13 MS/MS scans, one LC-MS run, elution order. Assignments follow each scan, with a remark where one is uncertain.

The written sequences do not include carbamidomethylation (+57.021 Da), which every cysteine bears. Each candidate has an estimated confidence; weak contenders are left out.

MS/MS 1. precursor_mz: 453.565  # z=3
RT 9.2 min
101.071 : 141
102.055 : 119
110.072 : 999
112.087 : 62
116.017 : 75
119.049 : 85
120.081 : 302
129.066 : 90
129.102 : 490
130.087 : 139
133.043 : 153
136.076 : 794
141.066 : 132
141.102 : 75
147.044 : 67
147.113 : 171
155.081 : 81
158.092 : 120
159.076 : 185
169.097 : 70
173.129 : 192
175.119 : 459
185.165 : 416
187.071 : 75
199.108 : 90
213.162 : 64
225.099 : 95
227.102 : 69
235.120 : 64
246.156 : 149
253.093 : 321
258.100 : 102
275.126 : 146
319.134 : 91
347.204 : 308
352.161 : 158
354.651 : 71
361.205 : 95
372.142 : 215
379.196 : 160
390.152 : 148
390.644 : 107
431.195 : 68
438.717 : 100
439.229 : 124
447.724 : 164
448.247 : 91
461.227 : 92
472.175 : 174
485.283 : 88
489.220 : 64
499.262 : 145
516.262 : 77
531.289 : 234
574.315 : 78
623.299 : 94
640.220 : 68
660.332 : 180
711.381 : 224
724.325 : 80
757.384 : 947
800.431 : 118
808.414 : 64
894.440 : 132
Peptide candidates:
1. LVDHHPEGLS[Formyl]AR (85%)
Calculated mass: 1357.6739 Da
Matched intensity: 43%
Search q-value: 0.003
Source protein: Probable proteasome subunit alpha type-7 (PRE10, P21242)
Protein's organism: Saccharomyces cerevisiae
Peak identities: 102.055 is imm. E | 110.072 is imm. H | 112.087 is imm. R-NH3 | 158.092 is y1-NH3+ | 175.119 is y1+ | 185.165 is a2+ | 213.162 is b2+ | 246.156 is y2+ | 352.161 is internal VDH | 379.196 is y7++ | 390.152 is internal DHH | 438.717 is y8-H2O++ | 447.724 is y8++ | 489.220 is internal VDHH | 516.262 is y9++ | 531.289 is y5+ | 623.299 is y11++ | 660.332 is y6+ | 757.384 is y7+ | 894.440 is y8+

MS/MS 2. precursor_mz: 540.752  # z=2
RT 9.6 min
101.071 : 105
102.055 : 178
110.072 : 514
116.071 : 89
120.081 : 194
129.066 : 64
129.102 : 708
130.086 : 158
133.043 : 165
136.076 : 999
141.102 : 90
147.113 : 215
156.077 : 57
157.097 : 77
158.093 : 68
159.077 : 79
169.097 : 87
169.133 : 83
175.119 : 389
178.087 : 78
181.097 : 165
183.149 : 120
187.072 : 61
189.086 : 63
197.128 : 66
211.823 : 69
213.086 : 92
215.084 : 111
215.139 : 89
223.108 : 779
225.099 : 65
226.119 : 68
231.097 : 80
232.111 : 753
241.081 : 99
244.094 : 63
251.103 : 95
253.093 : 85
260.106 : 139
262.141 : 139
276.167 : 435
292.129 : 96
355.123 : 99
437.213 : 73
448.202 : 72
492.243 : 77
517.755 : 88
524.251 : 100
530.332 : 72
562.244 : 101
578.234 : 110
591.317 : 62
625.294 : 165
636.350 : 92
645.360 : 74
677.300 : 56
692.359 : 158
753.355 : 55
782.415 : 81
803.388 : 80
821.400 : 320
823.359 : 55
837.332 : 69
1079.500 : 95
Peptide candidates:
1. CVETVTDTR (99%)
Calculated mass: 1079.4917 Da
Matched intensity: 27%
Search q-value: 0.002
Source protein: Elongator complex protein 2 (ELP2, P42935)
Protein's organism: Saccharomyces cerevisiae
Peak identities: 102.055 is imm. E | 133.043 is a1+ | 158.093 is y1-NH3+ | 175.119 is y1+ | 232.111 is a2+ | 260.106 is b2+ | 276.167 is y2+ | 492.243 is y4+ | 692.359 is y6+ | 803.388 is y7-H2O+ | 821.400 is y7+

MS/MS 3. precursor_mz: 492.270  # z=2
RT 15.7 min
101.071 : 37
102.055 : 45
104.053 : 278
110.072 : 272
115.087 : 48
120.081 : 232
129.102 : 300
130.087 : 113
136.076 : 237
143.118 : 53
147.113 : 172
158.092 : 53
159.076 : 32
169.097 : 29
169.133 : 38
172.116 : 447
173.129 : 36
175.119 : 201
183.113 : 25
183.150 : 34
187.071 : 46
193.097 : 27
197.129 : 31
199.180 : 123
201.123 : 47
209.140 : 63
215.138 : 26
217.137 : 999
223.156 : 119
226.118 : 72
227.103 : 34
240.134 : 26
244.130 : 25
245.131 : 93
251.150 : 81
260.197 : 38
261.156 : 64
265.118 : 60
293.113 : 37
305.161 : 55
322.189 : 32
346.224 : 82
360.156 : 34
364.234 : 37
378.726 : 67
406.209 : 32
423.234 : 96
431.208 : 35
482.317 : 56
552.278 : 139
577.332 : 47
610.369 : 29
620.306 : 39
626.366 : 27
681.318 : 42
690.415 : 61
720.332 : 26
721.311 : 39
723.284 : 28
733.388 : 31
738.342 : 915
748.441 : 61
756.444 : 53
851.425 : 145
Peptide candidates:
1. HLIWDTAK (25%)
2. HILPFDNK (15%)
Peak identities, taking the likeliest candidate: 110.072 is imm. H | 129.102 is y1-H2O+ | 130.087 is y1-NH3+ | 147.113 is y1+ | 201.123 is y2-NH3+ | 223.156 is a2+ | 251.150 is b2+ | 346.224 is b3-H2O+ | 364.234 is b3+ | 620.306 is y5+ | 733.388 is y6+

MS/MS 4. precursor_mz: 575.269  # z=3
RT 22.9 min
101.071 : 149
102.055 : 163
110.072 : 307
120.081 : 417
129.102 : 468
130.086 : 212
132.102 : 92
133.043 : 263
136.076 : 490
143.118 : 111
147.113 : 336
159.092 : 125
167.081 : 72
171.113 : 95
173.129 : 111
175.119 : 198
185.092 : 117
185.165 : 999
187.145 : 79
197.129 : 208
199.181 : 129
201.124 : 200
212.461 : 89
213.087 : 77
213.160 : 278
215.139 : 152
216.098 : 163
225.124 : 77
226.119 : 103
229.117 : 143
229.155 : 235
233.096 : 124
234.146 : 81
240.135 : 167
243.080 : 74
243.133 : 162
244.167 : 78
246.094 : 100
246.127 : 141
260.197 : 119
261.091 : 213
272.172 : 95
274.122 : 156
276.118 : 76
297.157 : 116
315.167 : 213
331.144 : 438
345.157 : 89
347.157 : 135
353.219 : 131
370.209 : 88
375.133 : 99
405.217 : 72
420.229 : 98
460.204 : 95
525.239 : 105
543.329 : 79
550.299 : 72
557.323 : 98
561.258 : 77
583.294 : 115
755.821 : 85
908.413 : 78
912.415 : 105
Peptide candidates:
1. LVEMEAHDVDYCLK with an M+2 precursor (99%)
Calculated mass: 1720.7800 Da
Matched intensity: 38%
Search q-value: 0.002
Source protein: E3 ubiquitin-protein ligase TOM1 (TOM1, Q03280)
Protein's organism: Saccharomyces cerevisiae
Peak identities: 102.055 is imm. E | 110.072 is imm. H | 129.102 is y1-H2O+ | 130.086 is y1-NH3+ | 133.043 is imm. C(cam) | 136.076 is imm. Y | 147.113 is y1+ | 185.165 is a2+ | 213.160 is b2+ | 260.197 is y2+ | 420.229 is y3+ | 525.239 is y8++ | 583.294 is y4+ | 912.415 is y7+

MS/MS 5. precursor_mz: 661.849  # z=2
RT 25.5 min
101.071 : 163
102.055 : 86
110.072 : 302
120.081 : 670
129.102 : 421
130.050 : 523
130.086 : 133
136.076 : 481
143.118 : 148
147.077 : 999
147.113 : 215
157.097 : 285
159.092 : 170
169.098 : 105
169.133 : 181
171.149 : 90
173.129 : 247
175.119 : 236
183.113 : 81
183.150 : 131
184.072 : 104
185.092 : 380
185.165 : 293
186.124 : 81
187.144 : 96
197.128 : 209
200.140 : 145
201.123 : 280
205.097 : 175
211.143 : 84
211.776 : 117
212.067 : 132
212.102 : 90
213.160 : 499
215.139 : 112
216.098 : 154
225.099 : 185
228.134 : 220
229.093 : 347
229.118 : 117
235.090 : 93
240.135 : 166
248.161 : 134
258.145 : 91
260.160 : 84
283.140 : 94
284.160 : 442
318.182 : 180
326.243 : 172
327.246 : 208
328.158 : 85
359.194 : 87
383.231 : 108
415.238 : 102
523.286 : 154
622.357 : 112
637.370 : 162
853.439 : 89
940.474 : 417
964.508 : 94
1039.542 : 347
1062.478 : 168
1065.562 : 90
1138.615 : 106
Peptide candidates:
1. GSLTDQVVFQTK (85%)
Calculated mass: 1321.6878 Da
Matched intensity: 19%
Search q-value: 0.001
Source protein: Ubiquitin carboxyl-terminal hydrolase 2 (UBP2, Q01476)
Protein's organism: Saccharomyces cerevisiae
Peak identities: 101.071 is imm. Q | 120.081 is imm. F | 129.102 is y1-H2O+ | 130.086 is y1-NH3+ | 147.113 is y1+ | 240.135 is b3-H2O+ | 248.161 is y2+ | 258.145 is b3+ | 359.194 is b4+ | 523.286 is y4+ | 622.357 is y5+ | 964.508 is y8+ | 1065.562 is y9+

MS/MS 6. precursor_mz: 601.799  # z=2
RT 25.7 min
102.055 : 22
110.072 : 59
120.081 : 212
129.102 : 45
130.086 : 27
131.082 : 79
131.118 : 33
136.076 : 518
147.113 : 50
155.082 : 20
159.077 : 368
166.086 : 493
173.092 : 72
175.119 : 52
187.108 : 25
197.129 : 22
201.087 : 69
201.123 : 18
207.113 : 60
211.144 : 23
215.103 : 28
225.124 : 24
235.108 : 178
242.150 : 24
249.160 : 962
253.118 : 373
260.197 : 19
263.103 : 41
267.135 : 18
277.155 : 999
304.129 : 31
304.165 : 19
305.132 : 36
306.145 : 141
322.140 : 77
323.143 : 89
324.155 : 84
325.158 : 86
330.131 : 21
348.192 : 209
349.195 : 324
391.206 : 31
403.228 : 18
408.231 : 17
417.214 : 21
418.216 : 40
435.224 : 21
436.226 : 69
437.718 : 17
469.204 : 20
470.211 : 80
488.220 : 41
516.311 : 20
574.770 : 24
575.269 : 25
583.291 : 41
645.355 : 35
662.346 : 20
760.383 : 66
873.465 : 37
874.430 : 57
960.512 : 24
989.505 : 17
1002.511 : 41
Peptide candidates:
1. AEELDELVER (90%)
Calculated mass: 1201.5826 Da
Matched intensity: 7%
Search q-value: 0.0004
Source protein: Clathrin heavy chain (CHC1, P22137)
Protein's organism: Saccharomyces cerevisiae
Peak identities: 102.055 is imm. E | 173.092 is a2+ | 175.119 is y1+ | 201.087 is b2+ | 304.165 is y2+ | 330.131 is b3+ | 403.228 is y3+ | 516.311 is y4+ | 645.355 is y5+ | 760.383 is y6+ | 873.465 is y7+ | 1002.511 is y8+

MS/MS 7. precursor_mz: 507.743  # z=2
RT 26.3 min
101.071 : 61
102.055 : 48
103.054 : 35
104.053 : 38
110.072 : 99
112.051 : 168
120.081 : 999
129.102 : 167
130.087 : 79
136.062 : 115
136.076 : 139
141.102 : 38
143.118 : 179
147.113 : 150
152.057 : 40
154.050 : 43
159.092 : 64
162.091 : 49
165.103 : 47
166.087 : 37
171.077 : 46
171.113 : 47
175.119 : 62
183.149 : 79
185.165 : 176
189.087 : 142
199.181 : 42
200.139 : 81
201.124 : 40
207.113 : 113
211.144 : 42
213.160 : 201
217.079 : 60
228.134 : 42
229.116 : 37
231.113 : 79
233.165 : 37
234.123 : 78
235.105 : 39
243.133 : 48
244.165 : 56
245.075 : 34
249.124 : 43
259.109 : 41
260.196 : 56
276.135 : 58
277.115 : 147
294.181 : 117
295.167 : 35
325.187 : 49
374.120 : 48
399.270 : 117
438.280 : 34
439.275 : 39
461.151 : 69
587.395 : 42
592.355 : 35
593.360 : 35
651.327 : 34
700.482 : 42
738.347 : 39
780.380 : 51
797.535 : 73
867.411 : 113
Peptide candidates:
1. FSEDEIFK (75%)
Peak identities: 102.055 is imm. E | 120.081 is imm. F | 129.102 is y1-H2O+ | 130.087 is y1-NH3+ | 147.113 is y1+ | 207.113 is a2+ | 235.105 is b2+ | 294.181 is y2+ | 374.120 is internal EDE | 461.151 is internal SEDE | 651.327 is y5+ | 780.380 is y6+ | 867.411 is y7+

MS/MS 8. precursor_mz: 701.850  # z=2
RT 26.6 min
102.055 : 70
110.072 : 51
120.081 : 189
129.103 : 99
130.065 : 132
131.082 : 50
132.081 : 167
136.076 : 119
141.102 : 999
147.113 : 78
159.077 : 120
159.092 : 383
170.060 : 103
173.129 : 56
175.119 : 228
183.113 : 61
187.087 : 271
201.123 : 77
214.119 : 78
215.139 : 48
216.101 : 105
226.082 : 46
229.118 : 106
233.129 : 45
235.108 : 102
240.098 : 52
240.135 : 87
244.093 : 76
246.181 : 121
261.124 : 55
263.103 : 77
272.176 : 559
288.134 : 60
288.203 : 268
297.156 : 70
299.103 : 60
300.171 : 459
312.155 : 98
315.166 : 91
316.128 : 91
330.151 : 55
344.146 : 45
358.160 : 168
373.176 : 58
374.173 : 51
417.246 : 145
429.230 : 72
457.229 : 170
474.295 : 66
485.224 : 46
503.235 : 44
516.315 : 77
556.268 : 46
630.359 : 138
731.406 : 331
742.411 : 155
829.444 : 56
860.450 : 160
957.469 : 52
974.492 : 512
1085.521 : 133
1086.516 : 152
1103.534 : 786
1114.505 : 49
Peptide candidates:
1. LWENETNVELR (99%)
Calculated mass: 1401.6888 Da
Matched intensity: 54%
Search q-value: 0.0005
Source protein: ATP-dependent 6-phosphofructokinase subunit alpha (PFK1, P16861)
Protein's organism: Saccharomyces cerevisiae
Peak identities: 102.055 is imm. E | 159.092 is imm. W | 175.119 is y1+ | 201.123 is internal VE-CO | 214.119 is internal NV | 226.082 is internal EN-H2O | 229.118 is internal VE | 244.093 is internal EN | 272.176 is a2+ | 288.134 is internal WE-CO | 288.203 is y2+ | 297.156 is internal TNV-H2O | 300.171 is b2+ | 315.166 is internal TNV | 316.128 is internal WE | 417.246 is y3+ | 516.315 is y4+ | 630.359 is y5+ | 731.406 is y6+ | 860.450 is y7+ | 957.469 is y8-NH3+ | 974.492 is y8+ | 1085.521 is y9-H2O+ | 1086.516 is y9-NH3+ | 1103.534 is y9+

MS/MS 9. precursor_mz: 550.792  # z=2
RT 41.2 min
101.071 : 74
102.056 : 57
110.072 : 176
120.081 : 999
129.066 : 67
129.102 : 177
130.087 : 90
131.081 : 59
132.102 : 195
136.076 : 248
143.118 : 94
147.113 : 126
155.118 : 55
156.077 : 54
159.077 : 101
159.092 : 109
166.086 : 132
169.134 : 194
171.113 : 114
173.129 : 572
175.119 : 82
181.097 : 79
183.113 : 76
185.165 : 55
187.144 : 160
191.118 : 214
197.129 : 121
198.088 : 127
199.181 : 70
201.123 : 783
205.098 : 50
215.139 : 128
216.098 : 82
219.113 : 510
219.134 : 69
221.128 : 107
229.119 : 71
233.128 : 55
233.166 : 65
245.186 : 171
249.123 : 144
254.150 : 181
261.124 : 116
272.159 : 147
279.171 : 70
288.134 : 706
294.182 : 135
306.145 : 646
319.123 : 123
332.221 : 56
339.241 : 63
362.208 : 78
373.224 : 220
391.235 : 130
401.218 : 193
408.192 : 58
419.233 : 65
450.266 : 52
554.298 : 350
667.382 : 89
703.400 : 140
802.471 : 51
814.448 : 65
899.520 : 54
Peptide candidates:
1. AGSAFIPYFK (95%)
Calculated mass: 1099.5702 Da
Matched intensity: 38%
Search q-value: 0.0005
Source protein: Importin subunit beta-4 (KAP123, P40069)
Protein's organism: Saccharomyces cerevisiae
Peak identities: 101.071 is a2+ | 120.081 is imm. F | 129.066 is b2+ | 129.102 is y1-H2O+ | 130.087 is y1-NH3+ | 136.076 is imm. Y | 147.113 is y1+ | 198.088 is b3-H2O+ | 216.098 is b3+ | 288.134 is internal SAF-H2O | 294.182 is y2+ | 306.145 is internal SAF | 408.192 is internal PYF | 419.233 is internal SAFI | 554.298 is y4+ | 667.382 is y5+ | 814.448 is y6+

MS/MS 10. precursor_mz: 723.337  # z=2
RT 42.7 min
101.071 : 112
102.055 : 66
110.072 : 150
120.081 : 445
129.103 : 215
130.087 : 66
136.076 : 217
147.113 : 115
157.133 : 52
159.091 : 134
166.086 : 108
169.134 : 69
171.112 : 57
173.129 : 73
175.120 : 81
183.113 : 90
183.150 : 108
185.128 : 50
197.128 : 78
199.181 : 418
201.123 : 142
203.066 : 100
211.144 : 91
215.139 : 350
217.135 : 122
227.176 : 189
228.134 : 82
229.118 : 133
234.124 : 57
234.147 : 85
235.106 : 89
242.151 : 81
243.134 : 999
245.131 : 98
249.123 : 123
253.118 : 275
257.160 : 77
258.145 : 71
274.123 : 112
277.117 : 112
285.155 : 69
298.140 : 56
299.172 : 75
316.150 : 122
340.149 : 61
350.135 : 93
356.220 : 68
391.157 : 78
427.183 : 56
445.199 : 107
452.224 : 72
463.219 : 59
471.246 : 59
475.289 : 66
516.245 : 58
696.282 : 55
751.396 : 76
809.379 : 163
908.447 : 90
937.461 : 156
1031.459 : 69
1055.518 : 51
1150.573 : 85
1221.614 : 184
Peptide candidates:
1. FENFVLEDYNR (90%)
Calculated mass: 1444.6623 Da
Matched intensity: 19%
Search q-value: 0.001
Source protein: Ubiquitin carboxyl-terminal hydrolase 12 (UBP12, P39538)
Protein's organism: Saccharomyces cerevisiae
Peak identities: 102.055 is imm. E | 120.081 is imm. F | 136.076 is imm. Y | 175.120 is y1+ | 249.123 is a2+ | 277.117 is b2+ | 391.157 is b3+ | 452.224 is y3+ | 696.282 is y5+ | 809.379 is y6+ | 908.447 is y7+ | 1055.518 is y8+

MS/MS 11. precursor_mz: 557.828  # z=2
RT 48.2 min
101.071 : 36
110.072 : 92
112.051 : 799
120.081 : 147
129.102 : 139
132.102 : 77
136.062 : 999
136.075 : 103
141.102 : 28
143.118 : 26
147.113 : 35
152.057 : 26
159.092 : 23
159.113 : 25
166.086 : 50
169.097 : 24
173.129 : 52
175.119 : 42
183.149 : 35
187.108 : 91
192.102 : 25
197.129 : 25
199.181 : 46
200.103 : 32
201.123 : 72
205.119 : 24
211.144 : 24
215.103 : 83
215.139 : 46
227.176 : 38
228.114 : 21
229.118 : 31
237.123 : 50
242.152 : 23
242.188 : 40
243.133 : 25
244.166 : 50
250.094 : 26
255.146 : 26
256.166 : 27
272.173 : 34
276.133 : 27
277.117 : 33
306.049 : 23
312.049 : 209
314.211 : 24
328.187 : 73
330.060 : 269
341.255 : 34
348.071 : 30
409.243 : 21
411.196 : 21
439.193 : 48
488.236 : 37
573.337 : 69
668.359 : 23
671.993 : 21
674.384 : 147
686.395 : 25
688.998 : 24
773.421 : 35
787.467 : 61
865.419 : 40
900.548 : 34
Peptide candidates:
1. VDLLTSLTPR (90%)
Calculated mass: 1113.6394 Da
Matched intensity: 13%
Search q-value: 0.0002
Source protein: Clathrin heavy chain (CHC1, P22137)
Protein's organism: Saccharomyces cerevisiae
Peak identities: 175.119 is y1+ | 187.108 is a2+ | 215.103 is b2+ | 255.146 is y2-NH3+ | 272.173 is y2+ | 328.187 is b3+ | 573.337 is y5+ | 674.384 is y6+ | 787.467 is y7+ | 900.548 is y8+

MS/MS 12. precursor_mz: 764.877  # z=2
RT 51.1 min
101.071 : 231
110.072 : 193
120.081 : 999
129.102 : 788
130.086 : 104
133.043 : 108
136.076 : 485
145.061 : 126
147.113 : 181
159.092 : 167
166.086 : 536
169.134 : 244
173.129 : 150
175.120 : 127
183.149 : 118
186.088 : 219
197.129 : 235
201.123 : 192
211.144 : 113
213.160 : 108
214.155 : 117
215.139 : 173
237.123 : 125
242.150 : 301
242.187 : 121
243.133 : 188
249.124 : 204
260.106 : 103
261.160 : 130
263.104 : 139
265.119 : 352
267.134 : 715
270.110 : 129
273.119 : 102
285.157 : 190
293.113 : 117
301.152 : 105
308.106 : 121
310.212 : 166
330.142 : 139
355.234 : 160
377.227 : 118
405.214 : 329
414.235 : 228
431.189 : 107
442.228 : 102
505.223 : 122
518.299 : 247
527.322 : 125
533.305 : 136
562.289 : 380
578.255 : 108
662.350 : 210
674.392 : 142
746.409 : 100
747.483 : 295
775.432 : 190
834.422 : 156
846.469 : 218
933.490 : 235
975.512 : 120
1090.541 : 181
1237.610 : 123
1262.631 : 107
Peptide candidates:
1. LKGDIFCVGSGQTF (99%)
Calculated mass: 1527.7392 Da
Matched intensity: 33%
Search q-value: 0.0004
Source protein: Proteasome subunit beta type-5 (PRE2, P30656)
Protein's organism: Saccharomyces cerevisiae
Peak identities: 101.071 is imm. Q | 120.081 is imm. F | 133.043 is imm. C(cam) | 166.086 is y1+ | 242.187 is b2+ | 249.124 is y2-H2O+ | 267.134 is y2+ | 273.119 is internal SGQ | 301.152 is internal KGD | 330.142 is internal GSGQ | 414.235 is b4+ | 527.322 is b5+ | 578.255 is y6-H2O+ | 674.392 is b6+ | 834.422 is b7+ | 933.490 is b8+ | 1262.631 is b12+

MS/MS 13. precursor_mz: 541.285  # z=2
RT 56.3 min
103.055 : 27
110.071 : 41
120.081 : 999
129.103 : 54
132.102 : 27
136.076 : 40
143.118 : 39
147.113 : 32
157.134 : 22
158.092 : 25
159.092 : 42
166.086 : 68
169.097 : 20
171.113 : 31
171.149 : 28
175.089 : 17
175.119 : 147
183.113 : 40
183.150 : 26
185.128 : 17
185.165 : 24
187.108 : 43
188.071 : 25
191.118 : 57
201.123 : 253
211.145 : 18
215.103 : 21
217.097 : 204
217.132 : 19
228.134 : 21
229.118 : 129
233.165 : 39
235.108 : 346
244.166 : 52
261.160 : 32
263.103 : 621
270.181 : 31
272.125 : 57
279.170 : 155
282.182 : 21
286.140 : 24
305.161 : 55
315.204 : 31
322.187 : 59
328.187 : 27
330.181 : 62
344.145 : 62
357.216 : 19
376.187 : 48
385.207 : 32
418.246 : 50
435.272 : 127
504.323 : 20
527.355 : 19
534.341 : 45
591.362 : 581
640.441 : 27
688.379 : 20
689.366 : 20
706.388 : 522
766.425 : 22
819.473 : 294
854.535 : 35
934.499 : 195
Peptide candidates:
1. FDIDGVLFR (99%)
Calculated mass: 1080.5604 Da
Matched intensity: 76%
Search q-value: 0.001
Source protein: Mitochondrial hydrolase YKR070W (YKR070W, P36151)
Protein's organism: Saccharomyces cerevisiae
Peak identities: 120.081 is imm. F | 158.092 is y1-NH3+ | 175.119 is y1+ | 201.123 is internal DI-CO | 229.118 is internal DI | 233.165 is internal LF-CO | 235.108 is a2+ | 261.160 is internal LF | 263.103 is b2+ | 270.181 is internal GVL | 272.125 is internal DGV | 286.140 is internal IDG | 305.161 is y2-NH3+ | 322.187 is y2+ | 344.145 is internal DID | 376.187 is b3+ | 385.207 is internal IDGV | 418.246 is y3-NH3+ | 435.272 is y3+ | 534.341 is y4+ | 591.362 is y5+ | 688.379 is y6-H2O+ | 689.366 is y6-NH3+ | 706.388 is y6+ | 819.473 is y7+ | 934.499 is y8+

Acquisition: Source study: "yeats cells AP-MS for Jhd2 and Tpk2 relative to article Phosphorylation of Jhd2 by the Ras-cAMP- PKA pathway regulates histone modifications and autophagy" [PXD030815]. The sample originates from Saccharomyces cerevisiae. Proteolysis was carried out with trypsin. Measured on Q Exactive HF (HCD).